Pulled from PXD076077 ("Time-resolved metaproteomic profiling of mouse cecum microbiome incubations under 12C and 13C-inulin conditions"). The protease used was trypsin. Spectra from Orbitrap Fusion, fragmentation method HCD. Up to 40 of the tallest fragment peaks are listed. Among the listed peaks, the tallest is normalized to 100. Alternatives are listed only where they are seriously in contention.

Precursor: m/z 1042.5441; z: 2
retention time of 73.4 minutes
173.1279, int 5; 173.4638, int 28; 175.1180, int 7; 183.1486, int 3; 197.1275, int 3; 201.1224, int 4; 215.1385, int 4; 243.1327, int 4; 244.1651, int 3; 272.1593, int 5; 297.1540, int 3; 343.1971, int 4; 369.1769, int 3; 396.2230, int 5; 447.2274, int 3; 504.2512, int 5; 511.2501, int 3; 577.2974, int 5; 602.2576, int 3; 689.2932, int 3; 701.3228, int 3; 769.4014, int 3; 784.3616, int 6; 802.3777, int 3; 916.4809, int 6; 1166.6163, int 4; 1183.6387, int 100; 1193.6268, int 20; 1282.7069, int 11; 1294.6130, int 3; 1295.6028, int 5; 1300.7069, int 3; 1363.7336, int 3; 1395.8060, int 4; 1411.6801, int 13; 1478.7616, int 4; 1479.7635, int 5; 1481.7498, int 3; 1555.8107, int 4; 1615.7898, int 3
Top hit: TVAAADC(cam)LVPGIGEIIGGSQR - almost certain
Mods: carbamidomethylation on C7
Chemical formula: C88H150N26O30S
Error: +0.2 ppm
Cleavages seen: 11 of 20
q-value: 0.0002
What each peak is: 173.1279 (a(2)), 175.1180 (y(1)), 197.1275 (internal VP), 201.1224 (b(2)), 215.1385 (internal EI-CO), 243.1327 (internal EI), 244.1651 (a(3)), 272.1593 (b(3)), 343.1971 (b(4)), 396.2230 (b(5)-H2O), 447.2274 (y(4)), 504.2512 (y(5)), 511.2501 (b(6)-H2O), 689.2932 (b(7)), 769.4014 (y(15)-H2O++), 784.3616 (b(8)-H2O), 802.3777 (b(8)), 916.4809 (y(9)), 1166.6163 (y(12)-NH3), 1183.6387 (y(12)), 1282.7069 (y(13)), 1395.8060 (y(14)), 1555.8107 (y(15))